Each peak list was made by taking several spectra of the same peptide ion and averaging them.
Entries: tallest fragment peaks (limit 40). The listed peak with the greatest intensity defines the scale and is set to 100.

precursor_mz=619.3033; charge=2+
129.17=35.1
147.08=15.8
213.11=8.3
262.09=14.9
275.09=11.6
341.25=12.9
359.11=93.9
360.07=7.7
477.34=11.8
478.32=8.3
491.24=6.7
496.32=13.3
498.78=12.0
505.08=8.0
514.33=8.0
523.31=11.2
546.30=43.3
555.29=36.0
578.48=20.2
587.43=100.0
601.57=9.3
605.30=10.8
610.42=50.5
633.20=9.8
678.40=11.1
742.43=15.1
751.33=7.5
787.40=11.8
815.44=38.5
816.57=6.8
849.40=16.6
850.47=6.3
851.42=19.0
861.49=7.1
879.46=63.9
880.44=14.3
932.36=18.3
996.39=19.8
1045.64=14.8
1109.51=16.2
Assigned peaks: y1-H2O 129.17, y1 147.08, y2 262.09, y3-H2O 341.25, y3 359.11, y3 iso1 360.07, y4 496.32, y8²⁺ 498.78, b9²⁺ or y9-H2O²⁺ 546.30, y9²⁺ 555.29, b5 605.30, precursor-H2O²⁺ 610.42, y5 633.20, b6 742.43, y7 849.40, y7 iso1 850.47, a7 851.42, b7-H2O 861.49, b7 879.46, b7 iso1 880.44, y8 996.39, y9 1109.51
Ranked matches:
* KLM(+15.99)SEHHPDK (prob. 0.99)
Formula: C52H84N16O17S | Intensity explained: 63% | Species: Escherichia coli

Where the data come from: The sample material stems from Escherichia coli. MS2 fragmentation method: HCD. Fragment masses are of low resolution, good to about 0.5 m/z.